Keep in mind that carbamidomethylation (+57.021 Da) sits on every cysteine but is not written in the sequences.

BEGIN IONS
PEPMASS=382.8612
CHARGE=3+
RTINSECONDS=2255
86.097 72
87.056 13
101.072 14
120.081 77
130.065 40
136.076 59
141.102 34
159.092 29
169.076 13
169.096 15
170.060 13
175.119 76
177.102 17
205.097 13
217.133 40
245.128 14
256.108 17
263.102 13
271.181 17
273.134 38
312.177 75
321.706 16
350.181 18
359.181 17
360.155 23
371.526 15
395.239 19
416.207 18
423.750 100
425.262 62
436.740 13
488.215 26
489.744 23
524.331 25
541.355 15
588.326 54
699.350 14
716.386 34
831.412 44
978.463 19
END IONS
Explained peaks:
175.119,y1
312.177,y2
425.262,y3
588.326,y4
716.386,y5
831.412,y6
416.207,y6(2+)
489.744,y7(2+)
359.181,y8(3+)
169.096,b2
699.350,y5-NH3
350.181,y5-NH3(2+)
141.102,a2
217.133,int. PF-CO
245.128,int. PF
263.102,int. FD
360.155,int. PFD
488.215,int. PFDQ
86.097,imm L/I
101.072,imm Q
120.081,imm F
136.076,imm Y
Call: APFDQYLHR
Estimated confidence: almost certain, 99%
Precursor mass error: -0.0 ppm; Matched intensity: 66%; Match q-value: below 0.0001; Protein: Glucose-6-phosphate isomerase (SMACR_00816, A0A8S9A3C7); Position in protein: 351-359; Organism: Sordaria macrospora; Observed mass: 1145.562 Da; Residues the ladder does not order: none

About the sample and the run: The specimen is from Sordaria macrospora. Sample conditions: strain: R19027 (wild type); genotype: wild type; genome: PRJNA391581; material: mycelium; time: 7 days; medium: BMM liquid medium; method: trypsin digestion, pH 8. The proteins had been digested by trypsin.